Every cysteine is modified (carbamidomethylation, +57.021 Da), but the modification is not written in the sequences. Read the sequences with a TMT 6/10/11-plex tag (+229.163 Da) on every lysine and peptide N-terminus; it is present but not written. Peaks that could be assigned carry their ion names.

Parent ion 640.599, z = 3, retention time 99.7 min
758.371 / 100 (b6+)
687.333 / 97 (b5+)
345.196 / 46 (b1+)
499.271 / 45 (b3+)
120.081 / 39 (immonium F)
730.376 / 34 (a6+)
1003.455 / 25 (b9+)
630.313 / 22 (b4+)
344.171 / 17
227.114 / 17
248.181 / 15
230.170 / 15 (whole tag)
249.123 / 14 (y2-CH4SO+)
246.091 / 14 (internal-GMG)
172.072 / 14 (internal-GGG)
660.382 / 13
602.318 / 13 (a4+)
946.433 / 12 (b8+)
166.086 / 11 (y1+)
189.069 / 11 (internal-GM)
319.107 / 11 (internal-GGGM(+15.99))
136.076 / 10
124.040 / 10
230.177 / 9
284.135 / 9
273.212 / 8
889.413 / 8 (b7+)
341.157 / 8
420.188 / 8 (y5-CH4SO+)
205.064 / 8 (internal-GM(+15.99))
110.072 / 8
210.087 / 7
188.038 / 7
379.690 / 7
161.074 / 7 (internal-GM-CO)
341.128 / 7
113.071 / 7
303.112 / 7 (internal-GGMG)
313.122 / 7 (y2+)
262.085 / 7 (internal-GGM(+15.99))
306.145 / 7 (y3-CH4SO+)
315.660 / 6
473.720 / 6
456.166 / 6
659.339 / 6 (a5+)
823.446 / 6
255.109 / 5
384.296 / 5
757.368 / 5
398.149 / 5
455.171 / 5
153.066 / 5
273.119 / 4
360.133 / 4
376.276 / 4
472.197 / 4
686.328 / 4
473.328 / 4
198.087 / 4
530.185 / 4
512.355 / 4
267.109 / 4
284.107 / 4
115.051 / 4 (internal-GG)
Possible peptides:
  DPGMGAMGGMGGGMGGGM(+15.99)F: 0.80
  DPGMGAMGGM(+15.99)GGGMGGGMF: 0.10
  DPGMGAMGGMGGGM(+15.99)GGGMF: 0.10
The doubt is over which residue is modified.
Source protein: 60 kDa heat shock protein, mitochondrial (HSPD1, P10809)

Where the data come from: Source species: Homo sapiens. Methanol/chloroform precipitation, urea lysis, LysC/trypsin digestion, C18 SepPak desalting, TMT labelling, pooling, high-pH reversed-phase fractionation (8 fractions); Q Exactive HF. Proteins were proteolysed with trypsin. Acquisition: HCD on Q Exactive HF.